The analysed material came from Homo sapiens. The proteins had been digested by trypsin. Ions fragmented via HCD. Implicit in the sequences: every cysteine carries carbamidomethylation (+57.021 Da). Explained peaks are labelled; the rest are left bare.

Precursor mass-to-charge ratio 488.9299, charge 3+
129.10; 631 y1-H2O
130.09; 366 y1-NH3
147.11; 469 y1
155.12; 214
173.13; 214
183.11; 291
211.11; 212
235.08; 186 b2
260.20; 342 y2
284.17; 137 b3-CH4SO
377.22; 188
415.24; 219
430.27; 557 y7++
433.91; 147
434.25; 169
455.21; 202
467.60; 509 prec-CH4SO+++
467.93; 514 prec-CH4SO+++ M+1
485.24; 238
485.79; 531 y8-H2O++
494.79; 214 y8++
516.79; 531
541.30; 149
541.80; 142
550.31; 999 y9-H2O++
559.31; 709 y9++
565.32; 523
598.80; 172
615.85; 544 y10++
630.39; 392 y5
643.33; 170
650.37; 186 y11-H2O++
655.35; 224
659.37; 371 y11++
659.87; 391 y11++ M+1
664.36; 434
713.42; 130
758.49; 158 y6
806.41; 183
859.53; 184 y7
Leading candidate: M[+15.9949]SLEETKEQILK (prob. 0.99)
Chemical formula: C62H109N15O23S
Precursor error: +9.4 ppm
Backbone bonds with an ion: 9 of 11
Protein match: G protein pathway suppressor 2 (GPS2, Q13227)
Location: 60-71
Order not fixed by the main ion series: E8-I10